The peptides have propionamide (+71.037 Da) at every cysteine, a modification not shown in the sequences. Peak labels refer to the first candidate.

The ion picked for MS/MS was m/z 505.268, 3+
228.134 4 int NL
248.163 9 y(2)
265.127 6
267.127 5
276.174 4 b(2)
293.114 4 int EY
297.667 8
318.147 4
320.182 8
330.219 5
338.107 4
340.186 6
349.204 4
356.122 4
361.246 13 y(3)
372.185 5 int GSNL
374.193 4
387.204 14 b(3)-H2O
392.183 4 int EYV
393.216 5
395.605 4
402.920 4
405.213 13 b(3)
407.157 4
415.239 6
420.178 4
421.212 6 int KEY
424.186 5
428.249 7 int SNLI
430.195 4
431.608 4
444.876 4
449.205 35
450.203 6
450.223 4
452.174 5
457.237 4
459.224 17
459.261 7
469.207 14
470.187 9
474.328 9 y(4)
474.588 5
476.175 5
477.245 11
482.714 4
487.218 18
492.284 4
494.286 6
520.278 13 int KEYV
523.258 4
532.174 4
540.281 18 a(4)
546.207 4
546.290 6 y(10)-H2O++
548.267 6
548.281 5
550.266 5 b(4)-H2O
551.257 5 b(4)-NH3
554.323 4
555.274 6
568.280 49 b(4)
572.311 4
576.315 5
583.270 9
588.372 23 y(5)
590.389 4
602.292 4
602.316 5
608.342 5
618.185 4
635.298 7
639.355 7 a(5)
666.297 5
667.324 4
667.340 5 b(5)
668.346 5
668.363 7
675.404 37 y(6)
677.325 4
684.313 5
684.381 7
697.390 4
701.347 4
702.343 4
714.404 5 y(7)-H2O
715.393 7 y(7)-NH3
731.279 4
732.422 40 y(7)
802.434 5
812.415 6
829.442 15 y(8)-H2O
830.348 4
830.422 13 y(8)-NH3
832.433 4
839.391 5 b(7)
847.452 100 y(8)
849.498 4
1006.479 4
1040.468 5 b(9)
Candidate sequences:
1) FKEYVN[+0.9840]GSNLITK (secure)
Calculated mass: 1512.7824 Da
Bonds covered: 10 of 12
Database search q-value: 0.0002
From protein: SLIT-ROBO Rho GTPase-activating protein 3 (SRGAP3, O43295)
Protein positions: 443-455
Species: Homo sapiens
Observed mass: 1512.782 Da
Residues whose order the peaks leave open: F1-K2, T12-K13

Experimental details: The sample derives from Homo sapiens. Sample details: material: cerebral cortex; clinical group: chronic traumatic encephalopathy; extract: sarkosyl-insoluble fraction. The proteins were cleaved with trypsin. Run on timsTOF Pro.